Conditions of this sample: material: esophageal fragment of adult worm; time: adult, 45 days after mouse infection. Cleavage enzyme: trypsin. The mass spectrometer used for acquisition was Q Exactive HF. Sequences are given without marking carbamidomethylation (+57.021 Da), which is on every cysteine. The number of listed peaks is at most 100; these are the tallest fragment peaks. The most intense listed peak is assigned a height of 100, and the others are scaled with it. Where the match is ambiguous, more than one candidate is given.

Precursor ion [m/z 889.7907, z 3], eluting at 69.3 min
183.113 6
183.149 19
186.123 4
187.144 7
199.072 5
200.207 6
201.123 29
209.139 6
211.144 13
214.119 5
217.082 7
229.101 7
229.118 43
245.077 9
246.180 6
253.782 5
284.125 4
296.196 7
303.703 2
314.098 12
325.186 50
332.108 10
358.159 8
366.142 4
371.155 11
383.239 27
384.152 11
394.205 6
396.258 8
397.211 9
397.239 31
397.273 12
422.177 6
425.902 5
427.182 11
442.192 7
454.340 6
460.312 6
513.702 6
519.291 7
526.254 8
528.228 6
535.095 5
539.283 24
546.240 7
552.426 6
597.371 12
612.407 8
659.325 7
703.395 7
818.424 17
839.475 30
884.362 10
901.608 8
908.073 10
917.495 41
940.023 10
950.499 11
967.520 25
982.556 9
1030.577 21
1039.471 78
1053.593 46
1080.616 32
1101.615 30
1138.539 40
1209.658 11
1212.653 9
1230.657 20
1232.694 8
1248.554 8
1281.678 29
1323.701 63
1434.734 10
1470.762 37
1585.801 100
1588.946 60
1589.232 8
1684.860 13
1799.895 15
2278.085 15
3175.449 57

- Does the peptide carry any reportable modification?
  No, none.

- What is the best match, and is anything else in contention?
  LDESLTPINVDFNELQNQTLHVK
Estimated confidence: 95%

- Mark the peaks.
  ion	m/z
y13	1585.801
y11	1323.701
internal-PIN	325.186
b2	229.118
y12	1470.762
y9	1080.616
y7	839.475
a2	201.123
y3	383.239
y8	967.520
internal-PINVD	539.283
y14	1684.860
y5	597.371
internal-DES-H2O	314.098
y8-NH3	950.499
y10	1209.658
b4-H2O	427.182
internal-DES	332.108
b3	358.159
b6	659.325
y2	246.180

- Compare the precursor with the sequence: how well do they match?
  The deviation from the calculated m/z of 889.7923 is -1.8 ppm.